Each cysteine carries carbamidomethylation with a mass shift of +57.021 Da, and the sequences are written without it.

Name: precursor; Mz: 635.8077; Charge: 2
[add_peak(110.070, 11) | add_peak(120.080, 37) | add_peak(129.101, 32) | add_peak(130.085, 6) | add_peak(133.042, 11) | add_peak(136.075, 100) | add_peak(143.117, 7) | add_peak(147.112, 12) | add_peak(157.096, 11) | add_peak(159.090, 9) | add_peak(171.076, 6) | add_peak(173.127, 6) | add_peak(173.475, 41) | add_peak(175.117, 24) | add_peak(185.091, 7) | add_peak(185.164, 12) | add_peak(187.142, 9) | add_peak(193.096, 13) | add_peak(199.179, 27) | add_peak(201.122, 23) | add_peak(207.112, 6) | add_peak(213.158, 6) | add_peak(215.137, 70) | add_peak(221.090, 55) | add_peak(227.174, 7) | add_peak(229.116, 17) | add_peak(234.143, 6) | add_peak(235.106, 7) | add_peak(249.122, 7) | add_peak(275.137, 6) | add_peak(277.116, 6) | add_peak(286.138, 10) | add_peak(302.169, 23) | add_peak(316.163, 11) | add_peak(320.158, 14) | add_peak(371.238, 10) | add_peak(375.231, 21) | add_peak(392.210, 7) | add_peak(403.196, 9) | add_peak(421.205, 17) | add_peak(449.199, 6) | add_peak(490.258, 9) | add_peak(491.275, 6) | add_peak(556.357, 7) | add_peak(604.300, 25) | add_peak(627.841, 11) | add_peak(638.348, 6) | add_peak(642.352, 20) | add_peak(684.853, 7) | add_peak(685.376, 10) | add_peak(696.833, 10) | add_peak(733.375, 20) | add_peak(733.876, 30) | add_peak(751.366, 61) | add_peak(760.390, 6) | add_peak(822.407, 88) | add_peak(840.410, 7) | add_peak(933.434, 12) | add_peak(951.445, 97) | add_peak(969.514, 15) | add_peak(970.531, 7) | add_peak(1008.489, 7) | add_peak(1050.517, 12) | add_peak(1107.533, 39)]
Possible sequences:
1. YGVEAFNDSLR: confident
Modifications: none
Formula: C56H83N15O19
Calculated mass: 1269.5990 Da
Share of listed intensity explained: 60%
Backbone bonds with an ion: 9 of 10
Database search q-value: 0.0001
Matched peaks:
imm. F: 120.080
GV-CO internal: 129.101
imm. Y: 136.075
GV internal: 157.096
SL-CO internal: 173.127
y1: 175.117
a2: 193.096
SL internal: 201.122
b2: 221.090
VE internal: 229.116
GVE internal: 286.138
b3: 320.158
y3: 375.231
y7-NH3++: 403.196
a4: 421.205
b4: 449.199
y4: 490.258
y5: 604.300
y6: 751.366
y7: 822.407
y8-H2O: 933.434
y8: 951.445
y9: 1050.517
y10: 1107.533

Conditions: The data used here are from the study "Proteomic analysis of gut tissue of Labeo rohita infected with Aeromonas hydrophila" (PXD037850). Organism: Labeo rohita. The proteins were cleaved with trypsin. Mass spectrometer: Orbitrap Fusion. Fragmentation method: HCD.